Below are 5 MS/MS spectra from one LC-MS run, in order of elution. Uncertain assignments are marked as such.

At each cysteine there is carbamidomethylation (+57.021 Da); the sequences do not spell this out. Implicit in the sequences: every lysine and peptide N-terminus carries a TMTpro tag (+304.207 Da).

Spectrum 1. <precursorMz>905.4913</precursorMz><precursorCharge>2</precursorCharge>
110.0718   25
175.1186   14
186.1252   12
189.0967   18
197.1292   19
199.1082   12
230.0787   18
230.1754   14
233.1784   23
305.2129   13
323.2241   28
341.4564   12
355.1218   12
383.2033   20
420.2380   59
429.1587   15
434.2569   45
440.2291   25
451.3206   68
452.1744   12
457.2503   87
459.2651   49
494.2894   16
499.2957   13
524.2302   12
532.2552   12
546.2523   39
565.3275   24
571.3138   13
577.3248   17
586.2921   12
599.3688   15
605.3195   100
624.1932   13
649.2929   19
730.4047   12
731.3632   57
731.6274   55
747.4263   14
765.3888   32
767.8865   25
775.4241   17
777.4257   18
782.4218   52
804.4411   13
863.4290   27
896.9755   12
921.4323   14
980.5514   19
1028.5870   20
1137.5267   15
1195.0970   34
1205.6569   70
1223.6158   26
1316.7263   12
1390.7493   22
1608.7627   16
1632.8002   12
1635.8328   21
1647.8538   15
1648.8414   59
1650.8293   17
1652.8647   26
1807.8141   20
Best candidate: DGQPQVVPVEGPQR
Estimated probability: 0.99
Runners-up: -
Mass error: -1.4 ppm | Intensity explained: 33% | Organism: Homo sapiens
Peak labels: [(175.1186, "y1"), (305.2129, "whole tag"), (383.2033, "y3-NH3"), (420.2380, "b1"), (440.2291, "y4-NH3"), (457.2503, "y4"), (577.3248, "a3"), (586.2921, "y5"), (605.3195, "b3"), (765.3888, "y7-NH3"), (782.4218, "y7"), (896.9755, "prec-NH3^2"), (980.5514, "y9"), (1205.6569, "y11"), (1390.7493, "y13")]

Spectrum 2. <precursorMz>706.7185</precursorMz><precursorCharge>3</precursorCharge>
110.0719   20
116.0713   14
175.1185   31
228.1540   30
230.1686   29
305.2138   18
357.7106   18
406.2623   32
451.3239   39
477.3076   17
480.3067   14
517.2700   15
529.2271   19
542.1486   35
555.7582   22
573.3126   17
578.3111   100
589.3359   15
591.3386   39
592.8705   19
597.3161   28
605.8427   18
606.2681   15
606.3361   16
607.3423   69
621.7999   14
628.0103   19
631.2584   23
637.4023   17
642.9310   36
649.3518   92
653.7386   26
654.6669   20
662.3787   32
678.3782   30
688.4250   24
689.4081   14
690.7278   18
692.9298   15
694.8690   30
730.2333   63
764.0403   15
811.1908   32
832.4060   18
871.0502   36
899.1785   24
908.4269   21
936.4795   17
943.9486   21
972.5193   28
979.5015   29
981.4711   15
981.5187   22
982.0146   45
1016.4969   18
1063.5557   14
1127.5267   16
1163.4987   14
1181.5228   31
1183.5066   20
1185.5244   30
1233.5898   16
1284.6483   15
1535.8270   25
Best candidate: no peptide assigned

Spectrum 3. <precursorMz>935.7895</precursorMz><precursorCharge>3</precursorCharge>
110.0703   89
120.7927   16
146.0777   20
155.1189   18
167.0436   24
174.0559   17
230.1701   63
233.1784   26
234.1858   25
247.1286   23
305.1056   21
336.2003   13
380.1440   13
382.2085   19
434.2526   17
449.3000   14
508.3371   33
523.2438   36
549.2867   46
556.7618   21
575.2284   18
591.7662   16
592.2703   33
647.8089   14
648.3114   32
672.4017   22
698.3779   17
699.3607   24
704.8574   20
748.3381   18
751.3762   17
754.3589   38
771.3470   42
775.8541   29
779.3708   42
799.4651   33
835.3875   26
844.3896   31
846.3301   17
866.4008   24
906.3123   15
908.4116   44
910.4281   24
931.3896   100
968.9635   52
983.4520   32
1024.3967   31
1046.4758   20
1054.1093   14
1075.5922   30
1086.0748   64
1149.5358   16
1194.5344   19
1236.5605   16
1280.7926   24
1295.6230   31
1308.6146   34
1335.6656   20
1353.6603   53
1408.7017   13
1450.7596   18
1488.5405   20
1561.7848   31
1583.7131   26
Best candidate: EDTEEHHLRDYFEEYGK
Estimated probability: 0.98
Runners-up: -
Mass error: -2.6 ppm | Intensity explained: 24% | Organism: Homo sapiens
Peak labels: [(110.0703, "Imm-H"), (336.2003, "y3^2"), (434.2526, "b1"), (508.3371, "y2"), (523.2438, "b6^2"), (549.2867, "b2"), (591.7662, "b7^2"), (648.3114, "b8^2"), (751.3762, "a4"), (779.3708, "b4"), (908.4116, "b5"), (1149.5358, "b15^2"), (1295.6230, "b8")]

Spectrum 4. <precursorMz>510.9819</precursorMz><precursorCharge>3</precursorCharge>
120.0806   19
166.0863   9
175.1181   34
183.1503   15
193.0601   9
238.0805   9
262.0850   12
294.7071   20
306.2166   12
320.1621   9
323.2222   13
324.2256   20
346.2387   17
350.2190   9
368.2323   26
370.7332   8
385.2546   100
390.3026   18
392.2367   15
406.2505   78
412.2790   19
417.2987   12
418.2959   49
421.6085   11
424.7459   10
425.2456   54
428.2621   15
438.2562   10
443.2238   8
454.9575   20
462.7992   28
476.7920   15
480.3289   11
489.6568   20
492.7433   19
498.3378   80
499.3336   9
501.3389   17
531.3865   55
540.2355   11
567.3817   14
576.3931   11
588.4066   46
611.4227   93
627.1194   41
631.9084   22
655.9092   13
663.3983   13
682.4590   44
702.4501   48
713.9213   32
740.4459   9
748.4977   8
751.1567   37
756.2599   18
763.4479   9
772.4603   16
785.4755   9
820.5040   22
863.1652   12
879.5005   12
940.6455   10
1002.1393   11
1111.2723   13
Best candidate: LIGNM(+15.99)ALLPIR
Estimated probability: 0.99
Runners-up: -
Mass error: -3.2 ppm | Intensity explained: 44% | Organism: Homo sapiens
Peak labels: [(175.1181, "y1"), (262.0850, "internal-NM(+15.99)"), (306.2166, "y5^2"), (324.2256, "internal-LLP"), (368.2323, "y3-NH3"), (385.2546, "y3"), (390.3026, "a1"), (418.2959, "b1"), (480.3289, "y4-H2O"), (498.3378, "y4"), (531.3865, "b2"), (588.4066, "b3"), (611.4227, "y5"), (682.4590, "y6"), (702.4501, "b4")]

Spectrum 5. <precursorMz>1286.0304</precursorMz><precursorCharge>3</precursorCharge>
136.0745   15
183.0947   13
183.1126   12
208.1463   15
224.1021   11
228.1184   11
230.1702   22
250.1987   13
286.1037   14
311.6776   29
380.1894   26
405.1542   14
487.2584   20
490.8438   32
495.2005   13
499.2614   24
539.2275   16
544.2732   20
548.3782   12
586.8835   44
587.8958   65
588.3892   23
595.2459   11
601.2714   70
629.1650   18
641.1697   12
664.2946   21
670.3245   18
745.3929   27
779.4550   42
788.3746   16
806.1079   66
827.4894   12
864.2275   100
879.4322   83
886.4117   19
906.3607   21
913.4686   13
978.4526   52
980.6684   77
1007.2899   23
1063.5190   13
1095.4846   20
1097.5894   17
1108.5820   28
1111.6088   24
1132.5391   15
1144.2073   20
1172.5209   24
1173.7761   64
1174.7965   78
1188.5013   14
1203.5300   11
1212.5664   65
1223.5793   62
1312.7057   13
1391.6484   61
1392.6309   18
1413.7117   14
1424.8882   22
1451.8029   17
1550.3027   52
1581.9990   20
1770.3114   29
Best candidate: YGPPCPSCPAPEFLGGPSVFLFPPKPK
Estimated probability: 0.90
Runners-up: -
Mass error: -0.5 ppm | Intensity explained: 26% | Organism: Homo sapiens
Peak labels: [(136.0745, "Imm-Y"), (487.2584, "internal-PEFL"), (490.8438, "y3^2"), (539.2275, "internal-PPCPS"), (548.3782, "y2"), (587.8958, "y5^2"), (879.4322, "b5"), (980.6684, "y3"), (1063.5190, "b7"), (1174.7965, "y5"), (1391.6484, "b10"), (1581.9990, "y8")]

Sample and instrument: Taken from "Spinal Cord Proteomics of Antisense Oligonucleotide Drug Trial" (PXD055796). The sample material stems from Homo sapiens. Experimental condition: run type: fraction series; material: spinal cord tissue; extract: high-pH reversed-phase peptide fraction; fraction: 49. Proteolysis: trypsin. The measurements used Orbitrap Astral as the mass spectrometer and HCD for fragmentation.